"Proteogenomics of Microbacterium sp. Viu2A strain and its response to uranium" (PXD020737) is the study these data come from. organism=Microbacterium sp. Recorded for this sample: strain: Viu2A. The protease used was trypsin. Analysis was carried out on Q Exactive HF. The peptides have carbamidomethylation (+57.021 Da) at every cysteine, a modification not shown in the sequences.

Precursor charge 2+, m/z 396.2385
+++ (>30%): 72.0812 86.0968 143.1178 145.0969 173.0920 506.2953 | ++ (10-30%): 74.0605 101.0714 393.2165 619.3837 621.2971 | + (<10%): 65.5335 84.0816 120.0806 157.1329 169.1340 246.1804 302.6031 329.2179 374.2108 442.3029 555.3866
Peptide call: TAIIM(+15.99)VK (0.99)
Formula: C35H66N8O10S | Bonds covered: 4 of 6 | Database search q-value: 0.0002 | Stretches of unproven order: T1-A2, V6-K7
Peak annotations: 72.0812 is imm V, 74.0605 is a1+, 84.0816 is imm K-NH3, 86.0968 is imm L/I, 145.0969 is a2+, 173.0920 is b2+, 246.1804 is y2+, 329.2179 is y3-CH4SO+, 374.2108 is int IIM(+15.99), 393.2165 is y3+, 442.3029 is y4-CH4SO+, 506.2953 is y4+, 555.3866 is y5-CH4SO+, 619.3837 is y5+